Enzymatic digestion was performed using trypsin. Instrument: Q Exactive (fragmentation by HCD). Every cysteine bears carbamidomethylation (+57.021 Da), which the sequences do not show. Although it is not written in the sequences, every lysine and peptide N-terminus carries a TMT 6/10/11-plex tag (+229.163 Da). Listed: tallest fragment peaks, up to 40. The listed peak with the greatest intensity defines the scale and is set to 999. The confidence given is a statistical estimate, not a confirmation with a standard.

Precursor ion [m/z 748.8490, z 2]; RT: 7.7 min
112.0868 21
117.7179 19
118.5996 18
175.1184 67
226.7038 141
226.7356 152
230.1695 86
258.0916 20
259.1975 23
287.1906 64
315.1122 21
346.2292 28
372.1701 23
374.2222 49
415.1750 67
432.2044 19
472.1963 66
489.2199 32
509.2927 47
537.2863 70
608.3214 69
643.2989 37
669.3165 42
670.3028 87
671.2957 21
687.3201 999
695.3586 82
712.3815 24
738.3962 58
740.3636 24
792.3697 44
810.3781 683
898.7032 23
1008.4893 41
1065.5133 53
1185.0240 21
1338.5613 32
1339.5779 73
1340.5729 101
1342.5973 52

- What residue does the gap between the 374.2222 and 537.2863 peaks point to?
  Observed difference: 163.0641. Matching residue: tyrosine (Y). Residue mass: 163.0633.

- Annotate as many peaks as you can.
  175.12: y1 +R, 432.20: y3 +PC, 489.22: y4 +G, 687.32: y6 +PT, 287.19: b1 +G, 374.22: b2 +S, 537.29: b3 +Y, 608.32: b4 +A, 695.36: b5 +S, 810.38: b6 +D, 1008.49: b8 +PT, 1065.51: b9 +G, 415.18: y3-NH3, 472.20: y4-NH3, 669.32: y6-H2O, 670.30: y6-NH3, 792.37: b6-H2O, 259.20: a1, 346.23: a2, 509.29: a3, 258.09: internal-PC, 315.11: internal-GPC, 112.09: Imm-R-NH3, 230.17: tag ion, 671.30: y6-NH3 isotope

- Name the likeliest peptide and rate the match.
  GSYASDPTGPCR (99%)

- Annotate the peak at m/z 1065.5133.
  m/z 1065.5133 is labelled b9, which refers to the first 9 residues (GSYASDPTG), charge 1+.